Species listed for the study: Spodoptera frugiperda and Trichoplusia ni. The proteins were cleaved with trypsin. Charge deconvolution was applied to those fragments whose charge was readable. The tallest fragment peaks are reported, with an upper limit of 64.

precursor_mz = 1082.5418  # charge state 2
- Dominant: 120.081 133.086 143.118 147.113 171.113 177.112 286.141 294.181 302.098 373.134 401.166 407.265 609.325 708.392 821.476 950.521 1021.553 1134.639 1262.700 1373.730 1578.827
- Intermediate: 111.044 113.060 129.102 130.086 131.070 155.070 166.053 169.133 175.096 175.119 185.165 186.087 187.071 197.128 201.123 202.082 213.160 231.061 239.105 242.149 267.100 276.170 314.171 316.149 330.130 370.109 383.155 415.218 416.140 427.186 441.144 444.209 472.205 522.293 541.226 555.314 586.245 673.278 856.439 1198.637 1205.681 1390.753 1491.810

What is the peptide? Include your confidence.
  AVDDANSTQGALAELVSDIFK (confidence 99%)

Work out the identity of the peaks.
immonium F (120.081), y1-H2O (129.102), y1-NH3 (130.086), a2 (143.118), y1 (147.113), b2 (171.113), int(LV-CO) (185.165), int(AN) (186.087), int(DA) (187.071), int(NS) (202.082), int(LV) (213.160), int(DD) (231.061), int(GAL) (242.149), y2-H2O (276.170), b3 (286.141), y2 (294.181), int(DDA) (302.098), int(LAE) (314.171), int(SDI) (316.149), int(VDD) (330.130), b4-H2O (383.155), b4 (401.166), y3 (407.265), int(LVSD) (415.218), int(DDAN) (416.140), a5 (444.209), b5 (472.205), y4 (522.293), b6 (586.245), y5 (609.325), b7 (673.278), y6 (708.392), y7 (821.476), y8 (950.521), y9 (1021.553), y10 (1134.639), y11 (1205.681), y12 (1262.700), y13-NH3 (1373.730), y13 (1390.753), y14 (1491.810), y15 (1578.827)

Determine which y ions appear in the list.
y1, y2, y3, y4, y5, y6, y7, y8, y9, y10, y11, y12, y13, y14 and y15.

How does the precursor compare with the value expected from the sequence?
A theoretical m/z of 1082.5420 puts the error at -0.2 ppm.

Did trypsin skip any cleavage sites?
Zero missed sites.

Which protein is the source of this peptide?
Uncharacterized protein LOC118269754 (LOC118269754, A0A9R0D5M1, Spodoptera frugiperda), residues 251 to 271 (not unique: other genes encoding it, 1).